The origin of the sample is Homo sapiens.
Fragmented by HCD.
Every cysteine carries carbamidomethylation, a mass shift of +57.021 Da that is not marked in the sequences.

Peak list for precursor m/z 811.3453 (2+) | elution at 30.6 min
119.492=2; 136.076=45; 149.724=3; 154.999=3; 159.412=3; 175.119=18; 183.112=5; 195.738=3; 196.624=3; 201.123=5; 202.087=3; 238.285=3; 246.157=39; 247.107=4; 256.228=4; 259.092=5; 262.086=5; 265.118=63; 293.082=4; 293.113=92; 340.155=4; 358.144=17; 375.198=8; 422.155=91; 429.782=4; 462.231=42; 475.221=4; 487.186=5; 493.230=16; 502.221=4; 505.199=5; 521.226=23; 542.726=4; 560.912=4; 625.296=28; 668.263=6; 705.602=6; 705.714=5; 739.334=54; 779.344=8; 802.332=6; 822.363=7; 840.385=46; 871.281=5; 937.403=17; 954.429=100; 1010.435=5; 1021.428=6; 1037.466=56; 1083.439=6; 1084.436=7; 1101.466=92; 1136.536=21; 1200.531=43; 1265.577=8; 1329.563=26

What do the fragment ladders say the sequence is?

The precursor's neutral mass is 1620.676 Da, given m/z 811.3453 and charge 2+.

y series, reading in from the C-terminus, initial value water plus a proton (19.018):
y1 175.119: +156.101 = R
y2 246.157: +71.038 = A
y3 375.198: +129.041 = E
y4 462.231: +87.033 = S
y5 625.296: +163.065 = Y
y6 739.334: +114.038 = N
y7 840.385: +101.051 = T
y8 954.429: +114.044 = N
y9 1101.466: +147.037 = M(+15.99)
y10 1200.531: +99.065 = V
y11 1329.563: +129.032 = E
Last y -> MH+ (whole peptide): 292.12 = possibly E + Y

We read the b series from the N-terminus, starting from a proton (1.007):
b2 293.113: +292.106 = possibly E + Y
b3 422.155: +129.042 = E
b4 521.226: +99.071 = V
b5 668.263: +147.037 = M(+15.99)

Sequence with mass gaps: <gap 292.106>EVM(+15.99)NTNYSEAR.

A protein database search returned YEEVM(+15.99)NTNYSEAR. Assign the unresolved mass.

292.106 = YE (calculated 292.106)
Calculated mass 1620.673 Da; observed 1620.676 Da.

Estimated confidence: 99%
Ions assigned: 136.08 (imm Y) | 175.12 (y1) | 246.16 (y2) | 259.09 (int. EE) | 262.09 (int. M(+15.99)N) | 265.12 (a2) | 293.11 (b2) | 375.20 (y3) | 422.16 (b3) | 462.23 (y4) | 493.23 (a4) | 505.20 (int. EEVM(+15.99)) | 521.23 (b4) | 542.73 (y9-NH3++) | 625.30 (y5) | 668.26 (b5) | 739.33 (y6) | 779.34 (parent-CH4SO++) | 802.33 (parent-H2O++) | 840.39 (y7) | 937.40 (y8-NH3) | 954.43 (y8) | 1037.47 (y9-CH4SO) | 1084.44 (y9-NH3) | 1101.47 (y9) | 1136.54 (y10-CH4SO) | 1200.53 (y10) | 1265.58 (y11-CH4SO) | 1329.56 (y11)